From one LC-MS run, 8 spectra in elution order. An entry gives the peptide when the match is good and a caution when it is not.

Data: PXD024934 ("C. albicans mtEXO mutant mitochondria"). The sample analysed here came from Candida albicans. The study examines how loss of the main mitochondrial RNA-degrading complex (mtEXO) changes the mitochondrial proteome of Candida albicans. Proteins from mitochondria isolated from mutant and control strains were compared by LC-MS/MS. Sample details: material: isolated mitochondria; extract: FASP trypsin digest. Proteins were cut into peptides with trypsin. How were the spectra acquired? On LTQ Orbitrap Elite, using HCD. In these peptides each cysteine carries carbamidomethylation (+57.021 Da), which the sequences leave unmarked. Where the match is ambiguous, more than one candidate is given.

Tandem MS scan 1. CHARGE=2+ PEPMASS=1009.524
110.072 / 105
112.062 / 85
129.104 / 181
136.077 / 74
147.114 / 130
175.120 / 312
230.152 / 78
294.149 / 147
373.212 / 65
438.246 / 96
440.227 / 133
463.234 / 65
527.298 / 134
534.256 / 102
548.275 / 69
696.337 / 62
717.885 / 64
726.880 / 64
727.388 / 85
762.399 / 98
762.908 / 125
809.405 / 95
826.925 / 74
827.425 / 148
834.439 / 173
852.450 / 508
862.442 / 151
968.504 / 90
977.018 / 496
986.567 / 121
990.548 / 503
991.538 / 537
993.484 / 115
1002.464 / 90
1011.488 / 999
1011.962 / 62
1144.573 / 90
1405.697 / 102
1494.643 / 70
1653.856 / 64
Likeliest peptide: AGTTHLDRPVFGTVAEAM(ox)K as its M+1 isotope
Posterior probability: 80%
Close rivals: none
Fragment matches:
- imm. H, 110.07
- y1-H2O, 129.10
- y1, 147.11
- y2-CH4SO, 230.15
- y2, 294.15
- b7, 696.34
- b14-H2O^2+, 717.89
- b14^2+, 726.88
- b14^2+ isotope, 727.39
- b15^2+, 762.40
- b16^2+, 826.93
- b16^2+ isotope, 827.43
- b17^2+, 862.44
- p-CH4SO^2+, 977.02

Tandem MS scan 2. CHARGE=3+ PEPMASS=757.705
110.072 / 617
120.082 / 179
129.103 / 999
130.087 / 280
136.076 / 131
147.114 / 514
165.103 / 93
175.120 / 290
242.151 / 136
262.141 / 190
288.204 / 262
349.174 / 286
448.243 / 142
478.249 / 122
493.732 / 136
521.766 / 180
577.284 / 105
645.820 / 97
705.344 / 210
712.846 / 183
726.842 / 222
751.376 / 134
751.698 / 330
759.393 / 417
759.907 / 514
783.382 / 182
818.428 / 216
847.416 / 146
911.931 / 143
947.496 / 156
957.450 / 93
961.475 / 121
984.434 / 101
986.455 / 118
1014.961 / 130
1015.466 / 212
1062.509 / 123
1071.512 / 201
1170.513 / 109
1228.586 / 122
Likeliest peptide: KLDNERDDLESHLQEVSDK as its M+1 isotope
Posterior probability: 99%
Close rivals: none
Fragment matches:
- imm. H, 110.07
- y1-H2O, 129.10
- y1-NH3, 130.09
- y1, 147.11
- internal LQ, 242.15
- y2, 262.14
- y3, 349.17
- y4, 448.24
- y8^2+, 478.25
- b8^2+, 493.73
- y9^2+, 521.77
- y5, 577.28
- y6, 705.34
- b12^2+, 726.84
- p-H2O^3+, 751.38
- p-NH3^3+, 751.70
- b13^2+, 783.38
- y7, 818.43
- b14^2+, 847.42
- b15^2+, 911.93
- y16^2+, 957.45
- b16^2+, 961.48
- b8, 986.46
- y17^2+, 1014.96
- y17^2+ isotope, 1015.47
- b18^2+, 1062.51
- y18^2+, 1071.51
- b10, 1228.59

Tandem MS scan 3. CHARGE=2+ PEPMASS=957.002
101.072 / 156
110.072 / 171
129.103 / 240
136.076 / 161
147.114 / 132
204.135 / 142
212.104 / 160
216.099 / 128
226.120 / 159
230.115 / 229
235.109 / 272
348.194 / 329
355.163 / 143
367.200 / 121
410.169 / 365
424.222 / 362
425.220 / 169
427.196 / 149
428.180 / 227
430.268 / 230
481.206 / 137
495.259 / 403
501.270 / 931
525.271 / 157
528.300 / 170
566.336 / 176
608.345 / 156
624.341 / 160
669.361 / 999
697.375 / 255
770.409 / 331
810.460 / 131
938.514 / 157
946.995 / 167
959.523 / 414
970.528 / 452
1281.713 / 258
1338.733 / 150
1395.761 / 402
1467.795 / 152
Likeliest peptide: QTNTAGGPTISLTPAPQEK as its M+2 isotope
Posterior probability: 99%
Close rivals: none
Fragment matches:
- a1, 101.07
- y1-H2O, 129.10
- y1, 147.11
- b2-H2O, 212.10
- internal TN, 216.10
- internal PQ, 226.12
- b2, 230.12
- internal PQE, 355.16
- internal TPAP, 367.20
- b4-H2O, 427.20
- b4-NH3, 428.18
- y4, 501.27
- y6, 669.36
- y7, 770.41
- p-H2O^2+, 947.00
- y9, 970.53
- y12, 1281.71
- y13, 1338.73
- y14, 1395.76

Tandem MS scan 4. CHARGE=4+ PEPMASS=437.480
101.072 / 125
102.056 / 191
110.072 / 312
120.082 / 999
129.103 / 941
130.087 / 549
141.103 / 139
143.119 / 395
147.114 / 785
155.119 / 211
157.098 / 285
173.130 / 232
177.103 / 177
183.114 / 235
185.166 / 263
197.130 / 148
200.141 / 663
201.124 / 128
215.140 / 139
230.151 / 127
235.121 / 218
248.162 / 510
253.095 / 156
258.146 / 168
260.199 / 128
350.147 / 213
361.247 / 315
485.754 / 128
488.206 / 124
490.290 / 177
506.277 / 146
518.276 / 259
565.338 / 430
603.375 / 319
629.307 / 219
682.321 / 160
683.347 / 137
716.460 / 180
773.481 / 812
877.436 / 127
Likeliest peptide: IVGLPHDHPDFEIEK as its M+1 isotope
Posterior probability: 85%
Close rivals: none
Fragment matches:
- imm. E, 102.06
- imm. H, 110.07
- imm. F, 120.08
- y1-H2O, 129.10
- y1-NH3, 130.09
- y1, 147.11
- a2, 185.17
- y2-H2O, 258.15
- internal PHD, 350.15
- y4, 518.28
- y11^2+, 682.32
- y7, 877.44

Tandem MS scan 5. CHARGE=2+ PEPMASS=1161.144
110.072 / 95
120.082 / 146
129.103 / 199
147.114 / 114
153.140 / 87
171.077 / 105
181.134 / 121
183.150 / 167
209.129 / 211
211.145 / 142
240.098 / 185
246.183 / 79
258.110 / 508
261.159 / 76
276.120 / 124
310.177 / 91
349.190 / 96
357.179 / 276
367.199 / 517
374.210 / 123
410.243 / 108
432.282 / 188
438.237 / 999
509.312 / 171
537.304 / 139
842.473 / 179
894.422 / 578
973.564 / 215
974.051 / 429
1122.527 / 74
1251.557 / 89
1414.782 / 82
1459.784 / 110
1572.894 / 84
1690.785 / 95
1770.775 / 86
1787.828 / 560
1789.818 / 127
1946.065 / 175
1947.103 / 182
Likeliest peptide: STSVPIYLTDKENEIVVSVVK as its M+1 isotope
Posterior probability: 90%
Close rivals: none
Fragment matches:
- y1-H2O, 129.10
- y1, 147.11
- b2-H2O, 171.08
- y2, 246.18
- b3-H2O, 258.11
- b3, 276.12
- b4-H2O, 357.18
- internal PIY, 374.21
- y4, 432.28
- y17^2+, 973.56
- y13, 1459.78
- y14, 1572.89
- y17, 1946.07

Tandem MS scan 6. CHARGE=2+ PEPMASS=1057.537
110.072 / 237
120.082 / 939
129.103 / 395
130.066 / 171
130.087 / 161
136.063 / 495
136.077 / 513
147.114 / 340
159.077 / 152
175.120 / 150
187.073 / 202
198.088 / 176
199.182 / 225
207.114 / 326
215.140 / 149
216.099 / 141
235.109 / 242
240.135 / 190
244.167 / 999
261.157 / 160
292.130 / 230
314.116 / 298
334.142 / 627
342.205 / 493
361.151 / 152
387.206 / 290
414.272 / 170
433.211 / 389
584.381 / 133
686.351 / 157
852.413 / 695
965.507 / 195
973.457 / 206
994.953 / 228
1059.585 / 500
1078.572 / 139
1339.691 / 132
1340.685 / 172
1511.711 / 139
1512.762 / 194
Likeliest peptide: AYGSASDADYQSTLVNLIPK as its M+1 isotope
Posterior probability: 30%
Close rivals: LIDLLTEFTEHNPNDVNK as its M+2 isotope (confidence 20%); LIDLLTEFTEHN(deam)PNDVNK as its M+1 isotope (confidence 10%)
Fragment matches (top candidate):
- y1-H2O, 129.10
- y1-NH3, 130.09
- imm. Y, 136.08
- y1, 147.11
- internal GSA-H2O, 198.09
- a2, 207.11
- internal GSA, 216.10
- b2, 235.11
- y2, 244.17
- b3, 292.13
- b4-H2O, 361.15
- y5, 584.38

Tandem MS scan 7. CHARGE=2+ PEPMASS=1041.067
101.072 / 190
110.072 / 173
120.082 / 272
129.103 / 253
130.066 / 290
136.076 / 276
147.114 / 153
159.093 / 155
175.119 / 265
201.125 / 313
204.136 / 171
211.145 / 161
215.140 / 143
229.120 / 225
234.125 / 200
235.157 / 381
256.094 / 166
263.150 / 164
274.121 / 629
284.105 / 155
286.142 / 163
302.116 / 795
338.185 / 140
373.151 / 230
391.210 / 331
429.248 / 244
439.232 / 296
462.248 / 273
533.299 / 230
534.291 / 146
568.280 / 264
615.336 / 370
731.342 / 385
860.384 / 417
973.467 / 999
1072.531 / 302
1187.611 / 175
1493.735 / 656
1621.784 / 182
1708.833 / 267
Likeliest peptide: DILNNPLITEQLTPEEIK as its M+1 isotope
Posterior probability: 50%
Close rivals: DILNN(deam)PLITEQLTPEEIK (confidence 5%)
The extra dalton could be deamidation or an isotope peak.
Fragment matches (top candidate):
- imm. Q, 101.07
- y1-H2O, 129.10
- y1, 147.11
- a2, 201.13
- b2, 229.12
- y5, 615.34
- y10, 1187.61

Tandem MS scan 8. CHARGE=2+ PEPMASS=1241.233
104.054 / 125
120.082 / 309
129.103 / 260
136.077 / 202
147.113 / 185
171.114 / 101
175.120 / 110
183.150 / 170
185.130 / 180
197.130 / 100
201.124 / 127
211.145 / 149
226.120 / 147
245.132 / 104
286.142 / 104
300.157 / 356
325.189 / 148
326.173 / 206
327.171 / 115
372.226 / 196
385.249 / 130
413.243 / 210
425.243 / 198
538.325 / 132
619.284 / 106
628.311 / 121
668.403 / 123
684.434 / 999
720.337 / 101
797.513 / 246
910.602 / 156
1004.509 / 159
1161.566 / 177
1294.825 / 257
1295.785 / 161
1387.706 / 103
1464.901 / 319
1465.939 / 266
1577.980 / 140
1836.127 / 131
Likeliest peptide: ALMSATAGSLIGIGEVVLLPLDVLK as its M+1 isotope
Posterior probability: 90%
Close rivals: none
Fragment matches:
- imm. M, 104.05
- y1-H2O, 129.10
- y1, 147.11
- b2, 185.13
- internal GEV, 286.14
- internal IGE, 300.16
- internal PLD, 326.17
- internal PLDV, 425.24
- internal PLDVL, 538.33
- b7-H2O, 628.31
- y6, 684.43
- y7, 797.51
- y8, 910.60
- y14, 1464.90
- y15, 1577.98